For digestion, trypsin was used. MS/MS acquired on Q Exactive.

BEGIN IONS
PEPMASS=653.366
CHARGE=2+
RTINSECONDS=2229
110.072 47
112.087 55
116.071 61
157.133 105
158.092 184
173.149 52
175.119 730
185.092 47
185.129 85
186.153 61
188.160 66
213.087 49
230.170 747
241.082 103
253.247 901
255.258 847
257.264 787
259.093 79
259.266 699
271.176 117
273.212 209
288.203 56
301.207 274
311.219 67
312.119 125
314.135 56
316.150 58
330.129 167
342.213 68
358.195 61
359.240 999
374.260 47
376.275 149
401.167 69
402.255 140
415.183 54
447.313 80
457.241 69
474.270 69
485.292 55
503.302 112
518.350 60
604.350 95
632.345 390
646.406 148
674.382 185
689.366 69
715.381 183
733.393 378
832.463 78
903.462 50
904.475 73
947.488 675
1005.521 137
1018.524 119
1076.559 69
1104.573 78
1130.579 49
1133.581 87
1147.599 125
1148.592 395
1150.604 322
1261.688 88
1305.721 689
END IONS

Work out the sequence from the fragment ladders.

The precursor sits at m/z 653.366 with charge 2+, so the neutral mass is 1304.717 Da.

From a start of water plus a proton (19.018), the y ions read from the C-terminal end:
y1 175.119: +156.101 = R
y2 288.203: +113.084 = L/I
y3 359.240: +71.037 = A
y4 474.270: +115.030 = D
y6 674.382: +200.112 = a gap that may be L/I + S, or T + V (this step gives no order)
y8 904.475: +230.093 = a gap that may be E + T, or M + V (this step gives no order)
y9 1005.521: +101.046 = T
Gap from the last y ion to MH+: 300.20 = A with the terminal +229.16

Take a proton (1.007) as the start and read the b series from the N-terminus:
b1 301.207: +300.200 = A with the terminal +229.16
b2 402.255: +101.048 = T
b3 503.302: +101.047 = T
b4 632.345: +129.043 = E
b5 733.393: +101.048 = T
b6 832.463: +99.070 = V
b7 947.488: +115.025 = D
b8 1018.524: +71.036 = A
MH+ less water exceeds the last b ion by 269.19, corresponding to a gap that may be L/I + R (this step gives no order)

It matches (tmt)-ATTETVDALR, which is 1304.714 Da by calculation. The mass differences alone cannot distinguish L from I.

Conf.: 99%
Assignments:
imm. R-NH3	112.087
internal-AL-CO	157.133
y1-NH3	158.092
y1	175.119
internal-AL	185.129
cleaved tag	230.170
y2-NH3	271.176
a1	273.212
y2	288.203
b1	301.207
internal-TVD	316.150
y3-NH3	342.213
y3	359.240
a2	374.260
b2	402.255
y4-NH3	457.241
y4	474.270
b3-H2O	485.292
b3	503.302
a4	604.350
b4	632.345
y6	674.382
b5-H2O	715.381
b5	733.393
b6	832.463
y8	904.475
b7	947.488
y9	1005.521
b8	1018.524
parent	1305.721